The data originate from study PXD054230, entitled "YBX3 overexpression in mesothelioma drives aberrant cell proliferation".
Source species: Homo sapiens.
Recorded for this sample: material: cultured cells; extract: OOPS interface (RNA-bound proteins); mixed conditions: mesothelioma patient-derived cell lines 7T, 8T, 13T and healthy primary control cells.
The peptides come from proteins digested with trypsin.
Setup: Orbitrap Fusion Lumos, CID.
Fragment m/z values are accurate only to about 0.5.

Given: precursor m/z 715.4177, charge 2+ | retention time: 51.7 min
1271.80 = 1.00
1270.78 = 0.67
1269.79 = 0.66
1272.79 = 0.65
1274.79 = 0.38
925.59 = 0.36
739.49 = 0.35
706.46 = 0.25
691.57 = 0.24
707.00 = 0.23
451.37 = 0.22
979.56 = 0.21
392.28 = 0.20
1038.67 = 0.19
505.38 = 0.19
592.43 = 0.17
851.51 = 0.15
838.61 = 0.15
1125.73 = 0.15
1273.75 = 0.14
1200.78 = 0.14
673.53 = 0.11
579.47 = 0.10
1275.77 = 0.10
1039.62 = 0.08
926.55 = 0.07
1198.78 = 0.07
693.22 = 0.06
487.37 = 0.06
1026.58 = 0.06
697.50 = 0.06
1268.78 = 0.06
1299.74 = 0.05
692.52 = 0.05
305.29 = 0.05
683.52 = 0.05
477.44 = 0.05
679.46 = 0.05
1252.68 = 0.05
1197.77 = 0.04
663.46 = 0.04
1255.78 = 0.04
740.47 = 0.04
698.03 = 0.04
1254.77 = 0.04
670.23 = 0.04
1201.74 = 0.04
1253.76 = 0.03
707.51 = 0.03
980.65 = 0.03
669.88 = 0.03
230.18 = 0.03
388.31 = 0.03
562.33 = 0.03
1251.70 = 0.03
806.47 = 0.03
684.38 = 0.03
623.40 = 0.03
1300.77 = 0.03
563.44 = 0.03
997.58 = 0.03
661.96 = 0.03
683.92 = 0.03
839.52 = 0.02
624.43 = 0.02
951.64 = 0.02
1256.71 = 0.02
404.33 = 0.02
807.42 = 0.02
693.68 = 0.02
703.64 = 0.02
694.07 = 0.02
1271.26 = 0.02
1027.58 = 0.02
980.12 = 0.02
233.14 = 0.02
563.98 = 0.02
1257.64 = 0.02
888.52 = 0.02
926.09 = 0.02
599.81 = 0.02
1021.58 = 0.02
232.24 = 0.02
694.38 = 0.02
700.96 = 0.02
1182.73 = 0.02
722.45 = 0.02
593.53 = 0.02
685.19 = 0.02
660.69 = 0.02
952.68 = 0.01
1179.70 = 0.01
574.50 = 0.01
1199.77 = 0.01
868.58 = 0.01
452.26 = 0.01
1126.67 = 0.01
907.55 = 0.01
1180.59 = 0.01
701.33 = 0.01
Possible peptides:
1) [+304.2071]-SISVC[+57.0215]QK[+304.2071] (99%)
Mods: a TMTpro tag on the N-terminus, carbamidomethylation on C5 and a TMTpro tag on K7
Formula: C49[13C]14H110N12[15N]4O18S
Mass error: -3.3 ppm
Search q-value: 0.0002
Species: Homo sapiens
Neutral mass: 1428.821 Da
Stretches of unproven order: none
Fragment assignments:
| m/z | ion |
|---|---|
| 392.28 | b1 |
| 451.37 | y1 |
| 452.26 | y1 13C |
| 477.44 | a2 |
| 487.37 | b2-H2O |
| 505.38 | b2 |
| 562.33 | y2-NH3 |
| 579.47 | y2 |
| 592.43 | b3 |
| 593.53 | b3 13C |
| 663.46 | a4 |
| 673.53 | b4-H2O |
| 691.57 | b4 |
| 692.52 | b4 13C |
| 706.46 | precursor-H2O++ |
| 739.49 | y3 |
| 740.47 | y3 13C |
| 838.61 | y4 |
| 839.52 | y4 13C |
| 851.51 | b5 |
| 925.59 | y5 |
| 951.64 | a6 |
| 979.56 | b6 |
| 1038.67 | y6 |
| 1039.62 | y6 13C |